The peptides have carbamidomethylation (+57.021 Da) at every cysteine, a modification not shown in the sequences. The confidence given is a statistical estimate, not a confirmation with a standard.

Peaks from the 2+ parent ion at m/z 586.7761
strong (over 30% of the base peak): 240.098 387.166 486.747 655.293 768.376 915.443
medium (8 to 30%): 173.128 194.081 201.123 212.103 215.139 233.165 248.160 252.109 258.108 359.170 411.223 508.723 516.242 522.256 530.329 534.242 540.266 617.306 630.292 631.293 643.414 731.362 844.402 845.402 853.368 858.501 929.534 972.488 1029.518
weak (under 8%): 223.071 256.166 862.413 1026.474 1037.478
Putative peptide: EQFLDEYTK
Chance of being right: 0.99
Modifications: none
Formula: C53H77N11O19
Mass error: -1.8 ppm
Share of listed intensity explained: 53%
Backbone bonds with an ion: 7 of 8
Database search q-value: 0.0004
Protein match: Myosin tail region-interacting protein MTI1 (BBC1, P47068)
Protein positions: 358-366
Neutral mass: 1171.538 Da
Fragment matches: 248.160 y2; 411.223 y3; 540.266 y4; 655.293 y5; 768.376 y6; 915.443 y7; 522.256 y8^2+; 258.108 b2; 1026.474 y8-NH3; 240.098 b2-H2O; 387.166 b3-H2O

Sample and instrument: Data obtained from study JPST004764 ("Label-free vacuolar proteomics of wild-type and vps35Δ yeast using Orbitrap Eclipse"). The sample originates from Saccharomyces cerevisiae. Protein cleavage by trypsin. Acquisition details: instrument Orbitrap Eclipse, fragmentation HCD.